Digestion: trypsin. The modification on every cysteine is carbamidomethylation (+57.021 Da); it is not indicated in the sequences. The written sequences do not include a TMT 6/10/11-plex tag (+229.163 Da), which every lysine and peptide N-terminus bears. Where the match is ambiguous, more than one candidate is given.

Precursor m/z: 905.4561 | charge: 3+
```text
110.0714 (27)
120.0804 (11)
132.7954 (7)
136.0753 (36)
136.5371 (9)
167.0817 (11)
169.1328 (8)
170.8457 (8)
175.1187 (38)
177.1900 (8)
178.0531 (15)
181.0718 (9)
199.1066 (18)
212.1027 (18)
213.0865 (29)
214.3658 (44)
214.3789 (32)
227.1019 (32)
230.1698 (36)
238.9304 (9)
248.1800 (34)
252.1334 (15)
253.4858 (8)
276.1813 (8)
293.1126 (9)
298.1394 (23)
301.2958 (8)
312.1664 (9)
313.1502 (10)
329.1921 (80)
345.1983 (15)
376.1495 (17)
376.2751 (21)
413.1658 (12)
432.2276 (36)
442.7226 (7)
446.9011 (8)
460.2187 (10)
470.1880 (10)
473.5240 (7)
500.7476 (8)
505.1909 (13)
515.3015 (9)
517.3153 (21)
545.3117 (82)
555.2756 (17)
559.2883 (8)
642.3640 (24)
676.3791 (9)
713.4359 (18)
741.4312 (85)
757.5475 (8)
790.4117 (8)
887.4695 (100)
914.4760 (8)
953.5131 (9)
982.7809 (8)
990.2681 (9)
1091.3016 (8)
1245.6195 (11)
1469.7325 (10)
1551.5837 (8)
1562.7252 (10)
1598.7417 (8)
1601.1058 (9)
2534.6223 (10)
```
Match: DSIPVPDYEPEADGIPNTFVPGR
Estimated confidence: 0.99
Mods: only the fixed ones; Molecular formula: C119[13C]4H185N28[15N]O40; Intensity explained: 67%; Order not shown by the fragments: P6-D7, Y8-E9, P10-I15, T18-V20, P21-G22
Fragment annotation: 120.08 (imm(F)), 136.08 (imm(Y)), 175.12 (y1), 199.11 (internal EP-CO), 212.10 (internal PN), 213.09 (internal PD), 227.10 (internal EP), 230.17 (intact tag), 293.11 (internal YE), 298.14 (internal PEA), 312.17 (y3-NH3), 313.15 (internal PNT), 329.19 (y3), 345.20 (b1), 376.15 (internal PDY), 413.17 (internal PEAD), 432.23 (b2), 460.22 (internal PNTF), 470.19 (internal PEADG), 505.19 (internal PDYE), 517.32 (a3), 545.31 (b3), 559.29 (internal PNTFV), 642.36 (b4), 676.38 (y6), 713.44 (a5), 741.43 (b5), 790.41 (y7), 887.47 (y8), 953.51 (b7), 1245.62 (b9), 1469.73 (y14)